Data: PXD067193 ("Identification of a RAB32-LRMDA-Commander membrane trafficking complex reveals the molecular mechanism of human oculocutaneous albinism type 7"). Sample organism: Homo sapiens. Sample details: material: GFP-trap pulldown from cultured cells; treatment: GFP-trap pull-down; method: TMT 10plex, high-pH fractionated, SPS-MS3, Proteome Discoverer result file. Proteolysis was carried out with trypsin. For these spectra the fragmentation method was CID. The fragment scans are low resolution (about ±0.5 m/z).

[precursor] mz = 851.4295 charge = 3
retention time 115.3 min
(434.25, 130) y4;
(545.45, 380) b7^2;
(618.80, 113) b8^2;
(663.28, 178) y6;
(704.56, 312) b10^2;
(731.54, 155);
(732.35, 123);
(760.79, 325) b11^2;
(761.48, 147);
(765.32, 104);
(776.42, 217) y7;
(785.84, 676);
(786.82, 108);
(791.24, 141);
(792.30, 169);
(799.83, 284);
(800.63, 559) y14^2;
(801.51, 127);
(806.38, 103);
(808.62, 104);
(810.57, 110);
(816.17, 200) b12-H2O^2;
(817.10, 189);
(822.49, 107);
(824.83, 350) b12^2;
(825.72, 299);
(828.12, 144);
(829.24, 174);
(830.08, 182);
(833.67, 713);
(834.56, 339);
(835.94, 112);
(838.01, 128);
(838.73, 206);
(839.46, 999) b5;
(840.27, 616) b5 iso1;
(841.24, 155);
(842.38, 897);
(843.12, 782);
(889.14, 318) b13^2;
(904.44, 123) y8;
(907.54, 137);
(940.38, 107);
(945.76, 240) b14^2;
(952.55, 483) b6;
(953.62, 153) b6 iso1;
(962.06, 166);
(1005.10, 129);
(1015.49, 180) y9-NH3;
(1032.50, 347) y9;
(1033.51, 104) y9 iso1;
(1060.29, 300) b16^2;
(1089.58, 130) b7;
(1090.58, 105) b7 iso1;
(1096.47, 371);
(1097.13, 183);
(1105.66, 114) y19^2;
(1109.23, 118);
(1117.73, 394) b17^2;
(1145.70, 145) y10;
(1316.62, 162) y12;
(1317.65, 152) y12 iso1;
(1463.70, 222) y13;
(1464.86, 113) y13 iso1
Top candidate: [TMT6plex]-IFFSDIHFGNIQQINDDGSR
Reliability: confident
Modifications: a TMT 6/10/11-plex tag on the N-terminus | Error: +0.3 ppm | Protein: Prolow-density lipoprotein receptor-related protein 1 (LRP1, Q07954) | Protein's organism: Homo sapiens | Residues whose order the peaks leave open: F2-D5, G9-N10, N15-D16, G18-R20